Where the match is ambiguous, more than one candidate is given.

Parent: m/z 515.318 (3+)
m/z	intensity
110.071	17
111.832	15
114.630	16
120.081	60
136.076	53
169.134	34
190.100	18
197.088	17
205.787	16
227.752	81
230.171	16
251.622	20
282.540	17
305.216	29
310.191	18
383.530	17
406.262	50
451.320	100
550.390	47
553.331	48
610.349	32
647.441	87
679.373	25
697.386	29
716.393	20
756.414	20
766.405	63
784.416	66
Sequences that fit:
#1 [+304.2071]-TFGSSLPVK[+304.2071] (near certain)
Chemical formula: C59[13C]14H120N12[15N]4O19 | Theoretical neutral mass: 1542.9267 Da | Observed mass: 1542.932 Da | Order not fixed by the main ion series: none
Peak labels: 120.081 [Imm-F], 305.216 [whole tag], 406.262 [b(1)], 451.320 [y(1)], 550.390 [y(2)], 553.331 [b(2)], 610.349 [b(3)], 647.441 [y(3)], 679.373 [b(4)-H2O], 697.386 [b(4)], 766.405 [b(5)-H2O], 784.416 [b(5)]

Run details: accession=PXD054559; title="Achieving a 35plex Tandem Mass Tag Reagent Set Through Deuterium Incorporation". Organism(s): Homo sapiens. Experimental condition: material: cells. The digestion used trypsin. How were the ions fragmented? By HCD.